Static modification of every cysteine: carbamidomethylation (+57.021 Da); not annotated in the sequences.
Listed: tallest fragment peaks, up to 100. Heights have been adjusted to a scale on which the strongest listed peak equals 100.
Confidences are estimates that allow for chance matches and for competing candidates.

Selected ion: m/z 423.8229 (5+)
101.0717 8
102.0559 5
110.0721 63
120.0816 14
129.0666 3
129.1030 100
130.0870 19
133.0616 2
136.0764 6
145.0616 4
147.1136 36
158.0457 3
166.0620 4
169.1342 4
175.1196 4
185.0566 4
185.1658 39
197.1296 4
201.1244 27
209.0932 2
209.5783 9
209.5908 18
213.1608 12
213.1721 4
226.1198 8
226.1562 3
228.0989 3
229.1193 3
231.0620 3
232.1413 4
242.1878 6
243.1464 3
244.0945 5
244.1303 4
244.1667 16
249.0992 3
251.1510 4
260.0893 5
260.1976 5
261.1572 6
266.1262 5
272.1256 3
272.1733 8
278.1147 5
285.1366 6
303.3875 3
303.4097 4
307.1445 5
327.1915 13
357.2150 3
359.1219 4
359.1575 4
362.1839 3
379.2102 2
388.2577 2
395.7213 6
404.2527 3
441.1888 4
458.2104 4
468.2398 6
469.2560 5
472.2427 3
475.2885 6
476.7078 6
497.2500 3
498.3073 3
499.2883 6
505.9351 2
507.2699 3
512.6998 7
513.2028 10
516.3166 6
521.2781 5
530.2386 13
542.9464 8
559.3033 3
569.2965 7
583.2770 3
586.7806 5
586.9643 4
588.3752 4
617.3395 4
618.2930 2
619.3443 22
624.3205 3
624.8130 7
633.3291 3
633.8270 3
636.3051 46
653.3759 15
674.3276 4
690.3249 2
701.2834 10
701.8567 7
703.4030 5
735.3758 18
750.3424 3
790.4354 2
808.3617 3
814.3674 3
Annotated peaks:
147.1136 → y1 +K
260.1976 → y2 +I
388.2577 → y3 +Q
516.3166 → y4 +Q
653.3759 → y5 +H
327.1915 → y5^2
790.4354 → y6 +H
395.7213 → y6^2
469.2560 → y7^2 +F
569.2965 → y9^2 +AE
633.3291 → y10^2 +Q
701.8567 → y11^2 +H
468.2398 → y11^3
505.9351 → y12^3 +I
586.9643 → y14^3 +DQ
242.1878 → b2 +LK
357.2150 → b3 +N[+0.9840]
472.2427 → b4 +D
129.1030 → y1-18
130.0870 → y1-17
498.3073 → y4-18
499.2883 → y4-17
624.3205 → y10-18^2
624.8130 → y10-17^2
583.2770 → b5-17
359.1219 → internal N[+0.9840]DQ
359.1575 → internal KN[+0.9840]D
379.2102 → internal QIH
507.2699 → internal QIHQ
101.0717 → imm. Q
102.0559 → imm. E
110.0721 → imm. H
120.0816 → imm. F
633.8270 → y10^2 isotope
Suggested sequence: LKN[+0.9840]DQIHQAEFHHQQIK (98%)
Modified residues: deamidation on N3 | Elemental formula: C93H143N29O28 | Theoretical neutral mass: 2114.0657 Da | Error: +5.8 ppm | Bonds covered: 14 of 16 | Measured neutral mass: 2114.078 Da

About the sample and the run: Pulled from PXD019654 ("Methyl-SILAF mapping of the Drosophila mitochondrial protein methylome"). Organism of origin: Drosophila melanogaster. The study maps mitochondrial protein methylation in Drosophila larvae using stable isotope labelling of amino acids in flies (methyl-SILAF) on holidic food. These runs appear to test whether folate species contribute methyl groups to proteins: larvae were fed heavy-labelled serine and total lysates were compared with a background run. Proteins were proteolysed with trypsin. Method used for fragmentation: HCD.